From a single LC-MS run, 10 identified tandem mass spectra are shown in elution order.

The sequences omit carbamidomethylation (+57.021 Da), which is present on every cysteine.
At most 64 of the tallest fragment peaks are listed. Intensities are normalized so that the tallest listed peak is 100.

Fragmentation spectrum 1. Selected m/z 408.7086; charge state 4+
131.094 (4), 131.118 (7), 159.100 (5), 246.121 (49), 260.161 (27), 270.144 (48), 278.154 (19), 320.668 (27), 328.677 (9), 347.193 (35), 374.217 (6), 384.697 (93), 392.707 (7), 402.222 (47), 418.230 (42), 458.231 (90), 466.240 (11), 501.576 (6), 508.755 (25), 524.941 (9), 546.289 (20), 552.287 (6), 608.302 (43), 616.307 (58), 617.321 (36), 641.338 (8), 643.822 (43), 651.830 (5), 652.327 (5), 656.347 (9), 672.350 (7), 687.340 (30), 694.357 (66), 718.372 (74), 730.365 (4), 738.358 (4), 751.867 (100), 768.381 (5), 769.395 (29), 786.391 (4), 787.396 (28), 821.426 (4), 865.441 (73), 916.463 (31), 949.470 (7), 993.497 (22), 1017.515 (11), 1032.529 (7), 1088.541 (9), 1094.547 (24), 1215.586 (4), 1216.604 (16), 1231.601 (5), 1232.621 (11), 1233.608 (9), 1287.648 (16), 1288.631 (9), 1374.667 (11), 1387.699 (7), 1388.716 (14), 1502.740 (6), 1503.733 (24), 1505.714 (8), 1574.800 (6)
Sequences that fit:
1. LESAQATFQTHRDK [confident, 99%]
Chemical formula: C69H110N22O24 | Cleavages seen: 13 of 13
Ion assignments: c13^2 (751.867) | z6^2 (384.697) | z7^2 (458.231) | c7 (718.372) | c8 (865.441) | c12^2 (694.357) | c11^2 (616.307) | z2 (246.121) | z4^2 (270.144) | z3 (402.222) | z10^2 (608.302) | z11^2 (643.822) | c4 (418.230) | c6 (617.321) | c3 (347.193) | z7+H (916.463) | z12^2 (687.340) | z6+H (769.395) | c2 (260.161) | z5^2 (320.668) | z8^2 (508.755) | c10 (1094.547) | c9 (993.497) | c5 (546.289) | z11+H (1287.648) | z10+H (1216.604) | z8+H (1017.515) | z12+H (1374.667) | z9+H (1088.541) | y5 (656.347) | z5+H (641.338) | c1 (131.118) | c12 (1387.699) | c13 (1502.740) | c11 (1231.601) | z6 (768.381) | z1 (131.094)

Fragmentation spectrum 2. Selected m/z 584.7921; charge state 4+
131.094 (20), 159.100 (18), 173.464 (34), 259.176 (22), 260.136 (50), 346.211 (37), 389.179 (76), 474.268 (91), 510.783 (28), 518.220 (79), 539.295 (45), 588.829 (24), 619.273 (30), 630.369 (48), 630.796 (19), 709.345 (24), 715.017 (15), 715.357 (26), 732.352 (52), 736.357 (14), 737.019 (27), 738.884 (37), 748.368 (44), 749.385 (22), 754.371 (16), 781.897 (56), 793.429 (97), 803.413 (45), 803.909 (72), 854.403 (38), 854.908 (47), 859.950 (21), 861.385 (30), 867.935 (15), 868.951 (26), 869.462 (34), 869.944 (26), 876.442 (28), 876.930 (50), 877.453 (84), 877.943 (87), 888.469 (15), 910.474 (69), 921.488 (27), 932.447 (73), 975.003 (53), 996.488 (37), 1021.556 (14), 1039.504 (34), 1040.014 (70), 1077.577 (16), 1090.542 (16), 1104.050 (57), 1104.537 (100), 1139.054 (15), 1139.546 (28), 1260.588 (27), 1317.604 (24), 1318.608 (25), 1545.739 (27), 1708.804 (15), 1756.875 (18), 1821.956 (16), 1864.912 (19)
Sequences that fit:
1. IQSQRYQVGVHYELTEEEK [confident, 99%]
Chemical formula: C102H158N28O35 | Cleavages seen: 16 of 18
Ion assignments: c6 (793.429) | c4 (474.268) | z4 (518.220) | z3 (389.179) | z15^2 (932.447) | c13^2 M+1 (803.909) | c17^2 M+1 (1040.014) | c15^2 (910.474) | c18^2 (1104.050) | c16^2 (975.003) | z6 (732.352) | z2 (260.136) | c5 (630.369) | z14^2 M+1 (854.908) | c9^2 (539.295) | c13^2 (803.413) | y6 (748.368) | z14^2 (854.403) | c12^2 (738.884) | z16^2 (996.488) | c3 (346.211) | c17^2 (1039.504) | z7 (861.385) | z5 (619.273) | c8^2 (510.783) | z10 (1260.588) | c7 (921.488) | z13+H (1545.739) | z11+H (1318.608) | c10^2 (588.829) | z11 (1317.604) | c2 (259.176) | c14^2 (859.950) | z1 (131.094) | z10^2 (630.796) | z15+H (1864.912) | c9 (1077.577) | z14+H (1708.804) | c18^3 (736.357)

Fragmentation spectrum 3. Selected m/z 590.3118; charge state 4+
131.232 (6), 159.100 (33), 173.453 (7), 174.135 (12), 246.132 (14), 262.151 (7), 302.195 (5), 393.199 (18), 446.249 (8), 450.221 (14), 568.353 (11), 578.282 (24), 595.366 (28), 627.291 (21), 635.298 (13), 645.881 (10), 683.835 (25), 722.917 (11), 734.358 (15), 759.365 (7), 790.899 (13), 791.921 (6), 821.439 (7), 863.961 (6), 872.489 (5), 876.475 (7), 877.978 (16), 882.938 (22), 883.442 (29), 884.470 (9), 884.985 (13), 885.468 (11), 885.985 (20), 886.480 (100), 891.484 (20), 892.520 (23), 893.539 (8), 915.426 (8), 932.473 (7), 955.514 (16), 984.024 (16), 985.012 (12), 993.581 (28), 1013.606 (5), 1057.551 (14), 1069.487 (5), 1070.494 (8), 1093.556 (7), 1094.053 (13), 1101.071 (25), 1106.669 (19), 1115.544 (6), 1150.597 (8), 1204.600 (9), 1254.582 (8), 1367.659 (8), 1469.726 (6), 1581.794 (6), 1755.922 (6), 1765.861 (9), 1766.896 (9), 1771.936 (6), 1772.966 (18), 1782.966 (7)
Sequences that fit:
1. RQPPVSPLTLSPGPEAHQGFSR [confident, 99%]
Chemical formula: C104H164N32O31 | Cleavages seen: 15 of 21
Ion assignments: z1 (159.100) | z17^2 M+1 (883.442) | c5 (595.366) | c9 (993.581) | z13^2 (683.835) | c21^2 (1101.071) | z5 (578.282) | z17^2 (882.938) | z12^2 (627.291) | c17^2 (891.484) | c10 (1106.669) | z3 (393.199) | c19^2 (984.024) | c18^2 (955.514) | z14^2 (734.358) | c20^2 (1057.551) | z4 (450.221) | z2 (246.132) | z15^2 (790.899) | z21^2 M+1 (1094.053) | c1 (174.135) | c14^2 (722.917) | c12^2 (645.881) | z8 (915.426) | z13+H (1367.659) | z12+H (1254.582) | z10+H (1070.494) | z21^2 (1093.556) | z18^2 (932.473) | y2 (262.151) | z15+H (1581.794) | c2 (302.195) | z10 (1069.487)

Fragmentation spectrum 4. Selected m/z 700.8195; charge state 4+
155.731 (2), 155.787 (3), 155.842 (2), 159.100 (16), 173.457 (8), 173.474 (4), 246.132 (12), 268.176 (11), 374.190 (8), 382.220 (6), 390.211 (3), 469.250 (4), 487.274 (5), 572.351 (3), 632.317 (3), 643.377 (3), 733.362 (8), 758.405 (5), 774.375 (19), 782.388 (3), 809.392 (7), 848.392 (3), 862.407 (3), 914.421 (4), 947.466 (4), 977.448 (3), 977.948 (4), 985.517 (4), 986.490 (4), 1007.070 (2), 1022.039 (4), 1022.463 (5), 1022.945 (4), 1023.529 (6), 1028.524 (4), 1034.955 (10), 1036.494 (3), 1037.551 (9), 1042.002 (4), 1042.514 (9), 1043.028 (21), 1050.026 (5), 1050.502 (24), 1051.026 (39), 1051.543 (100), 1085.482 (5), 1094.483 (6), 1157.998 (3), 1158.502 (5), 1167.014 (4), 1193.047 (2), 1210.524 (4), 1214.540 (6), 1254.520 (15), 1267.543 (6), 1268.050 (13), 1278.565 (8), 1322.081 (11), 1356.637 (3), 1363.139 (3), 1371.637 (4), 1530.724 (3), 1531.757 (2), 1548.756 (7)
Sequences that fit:
1. LHNSYTDVM[Oxidation]CNPFYNPGDRIQSR [confident, 99%]
Chemical formula: C119H178N36O39S2 | Cleavages seen: 15 of 22
Ion assignments: z13^2 (774.375) | z1 (159.100) | c10 (1254.520) | z21^2 M+1 (1268.050) | z2 (246.132) | c2 (268.176) | c22^2 (1322.081) | z17^2 (1034.955) | z3 (374.190) | c21^2 (1278.565) | c6 (733.362) | z13+H (1548.756) | c9 (1094.483) | z21^2 (1267.543) | c20^2 (1214.540) | c3 (382.220) | z6 (758.405) | c19^2 M+1 (1158.502) | z4 (487.274) | z18^2 (1085.482) | z16^2 M+1 (977.948) | c4 (469.250) | c8 (947.466) | z19^2 (1167.014) | z20^2 (1210.524) | c19^2 (1157.998) | c5 (632.317) | z16^2 (977.448) | c7 (848.392) | z5 (643.377) | y3 (390.211)

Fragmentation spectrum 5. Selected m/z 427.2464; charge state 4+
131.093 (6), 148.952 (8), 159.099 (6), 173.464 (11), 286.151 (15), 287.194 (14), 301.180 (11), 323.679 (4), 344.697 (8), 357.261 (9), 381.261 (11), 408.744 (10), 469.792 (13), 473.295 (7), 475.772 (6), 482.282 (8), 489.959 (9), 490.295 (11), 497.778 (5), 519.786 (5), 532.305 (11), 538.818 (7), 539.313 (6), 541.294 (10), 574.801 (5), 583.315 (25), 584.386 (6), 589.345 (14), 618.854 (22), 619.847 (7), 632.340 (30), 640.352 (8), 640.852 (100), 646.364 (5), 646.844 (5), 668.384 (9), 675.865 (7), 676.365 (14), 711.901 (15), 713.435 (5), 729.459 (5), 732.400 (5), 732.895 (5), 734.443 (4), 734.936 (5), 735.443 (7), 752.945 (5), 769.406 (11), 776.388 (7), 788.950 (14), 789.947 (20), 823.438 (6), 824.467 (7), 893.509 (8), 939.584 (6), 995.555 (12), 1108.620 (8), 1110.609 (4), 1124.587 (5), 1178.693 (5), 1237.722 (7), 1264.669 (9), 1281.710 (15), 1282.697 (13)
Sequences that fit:
1. IIHCDLKPENILLK [fairly confident, 90%]
Chemical formula: C77H132N20O21S | Cleavages seen: 8 of 13
Ion assignments: c13^2 (788.950) | z8^2 (469.792) | c3 (381.261) | c6 (769.406) | c4 (541.294) | z3 (357.261) | c11^2 (675.865) | z1 (131.093) | z5 (584.386) | z8+H (939.584) | z6 (713.435) | c8^2 (497.778) | c12^2 M+1 (732.895) | c12^2 (732.400)

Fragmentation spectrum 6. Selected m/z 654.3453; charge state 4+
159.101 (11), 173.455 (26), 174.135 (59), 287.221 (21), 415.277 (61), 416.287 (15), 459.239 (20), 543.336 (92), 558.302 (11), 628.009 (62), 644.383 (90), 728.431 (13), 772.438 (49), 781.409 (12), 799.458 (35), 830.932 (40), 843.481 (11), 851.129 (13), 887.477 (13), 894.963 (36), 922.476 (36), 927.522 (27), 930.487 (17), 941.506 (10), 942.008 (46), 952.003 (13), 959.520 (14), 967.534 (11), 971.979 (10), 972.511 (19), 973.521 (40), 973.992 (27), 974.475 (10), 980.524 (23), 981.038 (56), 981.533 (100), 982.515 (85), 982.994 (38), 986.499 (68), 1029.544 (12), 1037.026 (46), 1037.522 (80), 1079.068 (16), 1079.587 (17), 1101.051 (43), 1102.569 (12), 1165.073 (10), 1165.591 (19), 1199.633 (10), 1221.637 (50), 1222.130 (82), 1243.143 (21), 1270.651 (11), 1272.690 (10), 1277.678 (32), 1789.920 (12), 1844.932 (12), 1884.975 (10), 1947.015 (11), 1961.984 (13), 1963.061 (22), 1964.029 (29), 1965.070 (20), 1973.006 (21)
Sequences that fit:
1. RLQQTQAQVEEVVDIM[Oxidation]RVNVDK [confident, 99%]
Chemical formula: C109H188N34O38S | Cleavages seen: 11 of 21
Ion assignments: c4 (543.336) | c5 (644.383) | z21^2 M+1 (1222.130) | z18^2 M+1 (1037.522) | z17^2 (986.499) | c3 (415.277) | c1 (174.135) | z21^2 (1221.637) | c6 (772.438) | z18^2 (1037.026) | z19^2 (1101.051) | z16^2 (922.476) | c21^2 (1243.143) | c2 (287.221) | z17+H (1973.006) | z4 (459.239) | c18^2 (1079.068) | z16+H (1844.932) | c17^2 (1029.544) | c7 (843.481) | z5 (558.302) | z20^2 (1165.073) | c10 (1199.633)

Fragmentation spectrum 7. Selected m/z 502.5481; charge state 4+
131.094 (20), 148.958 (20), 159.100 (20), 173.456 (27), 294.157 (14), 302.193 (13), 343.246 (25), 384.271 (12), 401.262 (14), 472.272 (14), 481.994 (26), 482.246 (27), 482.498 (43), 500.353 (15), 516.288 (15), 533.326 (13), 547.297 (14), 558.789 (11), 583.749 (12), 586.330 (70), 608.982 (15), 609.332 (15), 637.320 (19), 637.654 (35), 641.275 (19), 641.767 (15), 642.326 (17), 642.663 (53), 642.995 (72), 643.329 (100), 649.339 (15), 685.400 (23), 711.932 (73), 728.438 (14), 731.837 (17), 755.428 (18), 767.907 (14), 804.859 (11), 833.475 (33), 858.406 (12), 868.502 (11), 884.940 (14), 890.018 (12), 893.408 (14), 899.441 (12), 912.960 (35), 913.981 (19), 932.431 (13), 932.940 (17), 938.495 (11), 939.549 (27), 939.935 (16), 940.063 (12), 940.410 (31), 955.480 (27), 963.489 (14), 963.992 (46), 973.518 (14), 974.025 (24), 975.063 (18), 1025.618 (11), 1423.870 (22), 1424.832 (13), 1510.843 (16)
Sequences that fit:
1. RPLDSVVLQQGLADRIVK [fairly confident, 90%]
Chemical formula: C88H155N27O26 | Cleavages seen: 8 of 17
Ion assignments: z13^2 (711.932) | c5 (586.330) | c15^2 (833.475) | c17^2 (939.549) | z3 (343.246) | c6 (685.400) | z13+H (1423.870) | z1 (131.094) | c14^2 (755.428) | z4+H (500.353) | c3 (384.271) | c16^2 (890.018) | c9 (1025.618)

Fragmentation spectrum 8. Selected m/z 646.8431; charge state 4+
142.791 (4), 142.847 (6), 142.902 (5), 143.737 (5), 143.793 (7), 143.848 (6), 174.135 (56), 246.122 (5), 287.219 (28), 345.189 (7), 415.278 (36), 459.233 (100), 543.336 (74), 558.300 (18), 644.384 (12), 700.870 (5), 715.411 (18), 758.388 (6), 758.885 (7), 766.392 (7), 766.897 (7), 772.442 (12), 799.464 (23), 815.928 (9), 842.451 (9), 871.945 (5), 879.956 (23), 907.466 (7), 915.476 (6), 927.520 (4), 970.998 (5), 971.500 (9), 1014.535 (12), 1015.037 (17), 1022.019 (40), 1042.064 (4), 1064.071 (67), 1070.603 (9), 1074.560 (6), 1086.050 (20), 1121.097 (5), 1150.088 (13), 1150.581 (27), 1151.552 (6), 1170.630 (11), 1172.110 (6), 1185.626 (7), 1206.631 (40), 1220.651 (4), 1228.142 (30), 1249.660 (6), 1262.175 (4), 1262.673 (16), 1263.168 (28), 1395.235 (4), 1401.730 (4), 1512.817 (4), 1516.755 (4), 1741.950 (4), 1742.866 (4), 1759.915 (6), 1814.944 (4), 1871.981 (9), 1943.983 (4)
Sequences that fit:
1. RLQQTQAQVDEVVDIMRVNVDK [confident, 99%]
Chemical formula: C108H186N34O37S | Cleavages seen: 16 of 21
Ion assignments: z4 (459.233) | c4 (543.336) | c18^2 (1064.071) | c1 (174.135) | z21^2 (1206.631) | z18^2 (1022.019) | c3 (415.278) | c21^2 (1228.142) | c2 (287.219) | z20^2 M+1 (1150.581) | z19^2 (1086.050) | z6+H (715.411) | z5 (558.300) | c17^2 M+1 (1015.037) | z20^2 (1150.088) | c17^2 (1014.535) | c5 (644.384) | c6 (772.442) | c20^2 (1170.630) | z17^2 (971.500) | c9 (1070.603) | c16 (1871.981) | z16^2 (907.466) | z13^2 M+1 (758.885) | c10 (1185.626) | z3 (345.189) | z13^2 (758.388) | z9+H (1074.560) | z15^2 (871.945) | c19^2 (1121.097) | z12^2 (700.870) | z2 (246.122) | c13 (1512.817) | z16+H (1814.944)

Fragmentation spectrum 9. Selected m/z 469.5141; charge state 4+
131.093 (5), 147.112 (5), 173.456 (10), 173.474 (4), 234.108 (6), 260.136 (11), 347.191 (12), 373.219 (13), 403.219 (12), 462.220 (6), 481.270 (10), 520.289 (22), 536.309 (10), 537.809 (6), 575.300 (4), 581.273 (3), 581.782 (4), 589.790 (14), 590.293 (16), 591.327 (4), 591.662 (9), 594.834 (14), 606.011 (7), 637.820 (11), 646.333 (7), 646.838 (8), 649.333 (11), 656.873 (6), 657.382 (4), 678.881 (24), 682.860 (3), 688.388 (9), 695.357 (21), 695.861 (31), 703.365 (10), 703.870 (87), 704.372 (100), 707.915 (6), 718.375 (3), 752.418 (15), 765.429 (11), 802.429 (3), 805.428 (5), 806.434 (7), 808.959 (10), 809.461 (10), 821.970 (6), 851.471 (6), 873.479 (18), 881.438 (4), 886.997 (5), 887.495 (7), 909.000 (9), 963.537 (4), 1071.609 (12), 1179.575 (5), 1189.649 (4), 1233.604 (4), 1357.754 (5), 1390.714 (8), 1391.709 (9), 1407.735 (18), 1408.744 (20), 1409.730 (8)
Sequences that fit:
1. SEIDLLNIRREFIEK [confident, 99%]
Chemical formula: C83H139N23O26 | Cleavages seen: 14 of 14
Ion assignments: c11^2 (678.881) | z4 (520.289) | c14^2 (873.479) | c12^2 (752.418) | z9^2 (594.834) | z3 (373.219) | c3 (347.191) | z6^2 (403.219) | c9 (1071.609) | z2 (260.136) | z12^2 (765.429) | z5 (649.333) | c9^2 (536.309) | c13^2 M+1 (809.461) | z7^2 (481.270) | c13^2 (808.959) | c6 (688.388) | z6+H (806.434) | z11^2 (707.915) | c2 (234.108) | c4 (462.220) | z13^2 (821.970) | z8^2 (537.809) | z1 (131.093) | z6 (805.428) | y1 (147.112) | c5 (575.300) | z14^3 (591.327) | c7 (802.429)

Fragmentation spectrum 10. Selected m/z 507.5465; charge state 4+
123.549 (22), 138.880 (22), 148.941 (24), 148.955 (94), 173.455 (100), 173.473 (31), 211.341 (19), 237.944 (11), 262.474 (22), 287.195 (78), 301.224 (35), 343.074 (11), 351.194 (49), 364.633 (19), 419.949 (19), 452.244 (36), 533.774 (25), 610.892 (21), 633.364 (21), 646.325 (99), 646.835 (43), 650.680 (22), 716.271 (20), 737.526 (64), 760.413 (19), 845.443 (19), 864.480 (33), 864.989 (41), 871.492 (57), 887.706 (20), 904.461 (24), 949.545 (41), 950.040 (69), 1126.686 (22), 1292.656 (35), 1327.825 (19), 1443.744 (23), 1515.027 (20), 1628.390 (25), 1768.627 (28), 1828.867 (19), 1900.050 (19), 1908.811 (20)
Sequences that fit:
1. LLGIPLLQPYTTEERRK [fairly confident, 90%]
Chemical formula: C92H155N25O26 | Cleavages seen: 7 of 16
Ion assignments: z10^2 (646.325) | z2 (287.195) | c16^2 M+1 (950.040) | c7 (737.526) | c15^2 (871.492) | z5^2 (351.194) | c16^2 (949.545) | z14^2 M+1 (864.989) | z7^2 (452.244) | c3 (301.224) | z10+H (1292.656) | z14^2 (864.480) | z8^2 (533.774) | c16^3 (633.364)

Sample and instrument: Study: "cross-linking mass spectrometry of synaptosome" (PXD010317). Biological source: Mus musculus. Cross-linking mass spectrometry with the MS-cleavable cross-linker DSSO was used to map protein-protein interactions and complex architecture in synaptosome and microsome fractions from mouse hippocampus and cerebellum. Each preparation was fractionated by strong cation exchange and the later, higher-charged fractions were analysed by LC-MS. Experimental condition: run type: fraction series; strain: C57BL/6; material: hippocampus; extract: synaptosome fraction; treatment: DSSO cross-linking; fraction: SCX fraction 19. The digestion used trypsin. Data were collected with ETD fragmentation on LTQ Orbitrap Elite.